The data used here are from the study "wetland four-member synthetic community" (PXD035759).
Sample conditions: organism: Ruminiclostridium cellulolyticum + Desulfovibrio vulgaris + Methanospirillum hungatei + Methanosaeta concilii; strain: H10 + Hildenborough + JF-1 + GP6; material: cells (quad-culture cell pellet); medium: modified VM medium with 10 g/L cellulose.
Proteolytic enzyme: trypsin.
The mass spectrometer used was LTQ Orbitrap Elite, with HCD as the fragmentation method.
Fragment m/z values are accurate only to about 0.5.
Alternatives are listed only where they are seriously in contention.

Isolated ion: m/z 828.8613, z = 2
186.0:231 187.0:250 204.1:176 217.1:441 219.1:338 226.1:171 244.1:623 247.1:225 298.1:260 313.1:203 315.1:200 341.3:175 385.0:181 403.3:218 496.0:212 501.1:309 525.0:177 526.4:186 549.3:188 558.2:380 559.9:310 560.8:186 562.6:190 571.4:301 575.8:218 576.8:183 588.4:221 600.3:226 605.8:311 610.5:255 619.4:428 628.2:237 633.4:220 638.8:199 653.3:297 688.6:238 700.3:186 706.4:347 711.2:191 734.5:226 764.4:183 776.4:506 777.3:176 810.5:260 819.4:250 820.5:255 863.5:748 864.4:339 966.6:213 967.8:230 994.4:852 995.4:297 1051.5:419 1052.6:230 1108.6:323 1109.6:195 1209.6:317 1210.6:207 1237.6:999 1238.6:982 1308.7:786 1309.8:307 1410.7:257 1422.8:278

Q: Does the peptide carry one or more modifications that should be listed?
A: No reportable modification.

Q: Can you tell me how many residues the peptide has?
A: Residues: 15.

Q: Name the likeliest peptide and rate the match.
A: FVTRETEMGGEANES
Confidence: 99%
Also possible: -

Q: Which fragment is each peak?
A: a(2)+ 219.1; b(2)+ 247.1; y(4)-NH3+ 403.3; b(9)++ 526.4; y(5)+ 549.3; b(11)++ 619.4; b(5)+ 633.4; b(6)+ 734.5; b(14)++ 776.4; b(7)+ 863.5; b(7)+ M+1 864.4; a(8)+ 966.6; b(8)+ 994.4; b(8)+ M+1 995.4; b(9)+ 1051.5; b(9)+ M+1 1052.6; b(10)+ 1108.6; b(10)+ M+1 1109.6; b(11)+ 1237.6; b(11)+ M+1 1238.6; b(12)+ 1308.7; b(12)+ M+1 1309.8; y(13)+ 1410.7; b(13)+ 1422.8

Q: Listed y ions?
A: y5 and y13.

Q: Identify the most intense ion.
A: m/z 1237.6 is b(11)+: the first 11 residues (FVTRETEMGGE), charge 1+.

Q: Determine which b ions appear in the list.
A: b2, b5, b6, b7, b8, b9, b10, b11, b12, b13 and b14.

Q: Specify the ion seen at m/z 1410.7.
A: At m/z 1410.7 the ion is y(13)+, which denotes the last 13 residues (TRETEMGGEANES), charge 1+.